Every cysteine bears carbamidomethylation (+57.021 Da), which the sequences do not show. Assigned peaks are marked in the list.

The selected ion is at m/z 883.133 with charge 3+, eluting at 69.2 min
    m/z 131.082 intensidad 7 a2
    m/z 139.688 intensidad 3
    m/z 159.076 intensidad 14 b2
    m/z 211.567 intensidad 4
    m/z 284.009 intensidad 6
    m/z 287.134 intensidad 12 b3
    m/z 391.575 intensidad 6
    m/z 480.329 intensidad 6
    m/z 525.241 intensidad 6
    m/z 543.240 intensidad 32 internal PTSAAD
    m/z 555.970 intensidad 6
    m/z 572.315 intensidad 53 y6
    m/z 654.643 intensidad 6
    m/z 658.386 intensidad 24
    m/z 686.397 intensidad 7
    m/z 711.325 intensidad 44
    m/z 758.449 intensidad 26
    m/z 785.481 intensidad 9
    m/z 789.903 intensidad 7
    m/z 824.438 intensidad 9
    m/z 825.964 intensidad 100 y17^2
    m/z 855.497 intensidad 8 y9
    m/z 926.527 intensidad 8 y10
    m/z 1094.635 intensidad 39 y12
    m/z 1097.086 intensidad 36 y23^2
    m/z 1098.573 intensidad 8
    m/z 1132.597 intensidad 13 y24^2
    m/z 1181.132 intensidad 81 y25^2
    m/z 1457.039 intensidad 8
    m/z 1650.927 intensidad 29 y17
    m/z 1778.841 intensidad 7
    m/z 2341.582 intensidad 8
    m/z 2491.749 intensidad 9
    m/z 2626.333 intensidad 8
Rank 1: SAQPAPTSAADPPKSFPAAAVLPTGAAR (prob. 90%)
Elemental formula: C117H187N33O37 | Explained intensity: 66% | Bond coverage: 9 of 27 | Species: Homo sapiens

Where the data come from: The sample under study is from Homo sapiens. Digestion: trypsin. The experiment used HCD for fragmentation.